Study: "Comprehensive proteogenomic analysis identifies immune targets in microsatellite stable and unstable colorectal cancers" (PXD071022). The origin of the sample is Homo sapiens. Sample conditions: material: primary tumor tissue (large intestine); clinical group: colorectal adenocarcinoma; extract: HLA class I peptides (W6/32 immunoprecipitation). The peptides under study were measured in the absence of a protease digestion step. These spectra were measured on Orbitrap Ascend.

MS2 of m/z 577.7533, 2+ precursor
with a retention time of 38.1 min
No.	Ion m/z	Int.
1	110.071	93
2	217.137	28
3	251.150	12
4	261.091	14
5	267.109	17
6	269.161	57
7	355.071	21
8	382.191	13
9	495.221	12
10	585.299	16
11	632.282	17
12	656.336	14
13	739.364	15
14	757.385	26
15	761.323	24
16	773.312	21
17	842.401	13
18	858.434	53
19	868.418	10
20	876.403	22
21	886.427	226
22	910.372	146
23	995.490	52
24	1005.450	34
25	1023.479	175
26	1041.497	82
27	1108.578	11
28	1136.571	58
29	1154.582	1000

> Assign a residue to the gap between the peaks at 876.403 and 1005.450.
Gap of 129.047 observed, consistent with residue mass 129.043 for glutamate (E).

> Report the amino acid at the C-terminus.
Methionine, i.e. M.

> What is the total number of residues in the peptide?
A total of 9 residues.

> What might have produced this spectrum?
MIHEVEHEM - 0.99

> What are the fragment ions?
  110.071 H immonium
  217.137 a2
  261.091 y2-H2O
  382.191 b3
  773.312 y6
  876.403 b7
  910.372 y7
  1005.450 b8
Probable co-eluting peptide: REIGEATEHL, 2+, precursor 577.79. Ions: y2 269.161, b5 585.299, b6 656.336, b7 757.385, b8 886.427, b9 1023.479